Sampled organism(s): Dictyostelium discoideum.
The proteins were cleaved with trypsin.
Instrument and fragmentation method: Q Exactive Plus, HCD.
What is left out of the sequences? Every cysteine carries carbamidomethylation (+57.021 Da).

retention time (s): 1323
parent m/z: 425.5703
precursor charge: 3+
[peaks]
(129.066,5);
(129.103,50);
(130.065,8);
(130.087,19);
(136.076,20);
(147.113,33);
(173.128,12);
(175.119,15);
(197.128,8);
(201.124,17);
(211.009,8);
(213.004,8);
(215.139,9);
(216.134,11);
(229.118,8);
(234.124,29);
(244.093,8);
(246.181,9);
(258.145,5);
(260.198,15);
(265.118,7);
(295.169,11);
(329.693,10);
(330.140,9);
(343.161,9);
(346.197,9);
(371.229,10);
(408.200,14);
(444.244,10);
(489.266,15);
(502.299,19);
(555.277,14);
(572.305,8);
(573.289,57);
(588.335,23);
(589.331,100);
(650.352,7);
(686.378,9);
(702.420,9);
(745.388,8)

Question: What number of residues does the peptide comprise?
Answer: Its length is 11 residues.

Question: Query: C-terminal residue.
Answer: K, lysine.

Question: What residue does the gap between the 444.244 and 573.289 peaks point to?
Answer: The gap comes to 129.045. The residue that fits is glutamate (E), residue mass 129.043.

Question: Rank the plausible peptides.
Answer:
1. SKVEEISNQLK: 99%

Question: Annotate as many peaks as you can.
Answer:
  129.10 y1-H2O
  130.09 y1-NH3
  147.11 y1
  173.13 internal IS-CO
  201.12 internal IS
  216.13 b2
  229.12 internal VE
  260.20 y2
  295.17 y5^2
  330.14 internal SNQ
  371.23 y3-NH3
  444.24 b4
  502.30 y4
  555.28 b5-H2O
  572.31 y5-NH3
  573.29 b5
  589.33 y5
  686.38 b6
  702.42 y6

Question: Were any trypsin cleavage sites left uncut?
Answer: The count is 1, after K2.

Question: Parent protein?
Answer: Nuclear pore complex protein nup54 (nup54, Q55BX5), residues 371 to 381.